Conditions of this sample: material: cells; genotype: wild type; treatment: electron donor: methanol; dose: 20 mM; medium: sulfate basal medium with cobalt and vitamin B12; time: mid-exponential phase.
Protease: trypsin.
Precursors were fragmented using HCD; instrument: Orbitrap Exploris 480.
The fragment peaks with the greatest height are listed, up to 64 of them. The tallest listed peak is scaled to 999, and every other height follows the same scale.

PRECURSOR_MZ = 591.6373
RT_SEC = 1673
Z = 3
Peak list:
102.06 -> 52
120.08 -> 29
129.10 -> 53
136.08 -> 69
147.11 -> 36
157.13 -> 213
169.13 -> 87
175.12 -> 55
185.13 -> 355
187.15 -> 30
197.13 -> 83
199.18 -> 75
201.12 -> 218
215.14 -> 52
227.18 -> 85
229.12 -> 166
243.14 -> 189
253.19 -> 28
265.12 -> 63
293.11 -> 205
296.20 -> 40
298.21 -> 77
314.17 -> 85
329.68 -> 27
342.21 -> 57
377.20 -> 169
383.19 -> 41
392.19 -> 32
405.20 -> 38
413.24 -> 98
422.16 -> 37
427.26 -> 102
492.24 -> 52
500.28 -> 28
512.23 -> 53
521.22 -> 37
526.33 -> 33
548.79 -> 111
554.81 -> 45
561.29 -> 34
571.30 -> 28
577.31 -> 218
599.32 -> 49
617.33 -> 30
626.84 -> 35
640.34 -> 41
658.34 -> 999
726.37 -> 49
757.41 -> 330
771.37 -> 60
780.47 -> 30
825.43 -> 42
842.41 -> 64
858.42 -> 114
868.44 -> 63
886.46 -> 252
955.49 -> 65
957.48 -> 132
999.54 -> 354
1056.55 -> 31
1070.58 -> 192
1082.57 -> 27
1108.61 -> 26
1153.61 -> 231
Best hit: VEYEVPVVTGEHWTK
Confidence in the match: 0.99
Modified residues: none
Formula: C82H121N19O25
Calculated monoisotopic mass: 1771.8781 Da
Matched intensity: 21%
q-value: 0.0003
Protein: Uncharacterized protein (C3Y92_05085, A0A4P6HZ48)
Residues: 26-40
Precursor neutral mass: 1771.890 Da
Residues the ladder does not order: V1-E2, T9-E11, H12-T14
Annotation: 147.11 = y1+; 571.30 = y4+; 858.42 = y7+; 957.48 = y8+; 1056.55 = y9+; 1153.61 = y10+; 577.31 = y10++; 626.84 = y11++; 229.12 = b2+; 392.19 = b3+; 129.10 = y1-H2O+; 201.12 = a2+; 102.06 = Imm-E; 136.08 = Imm-Y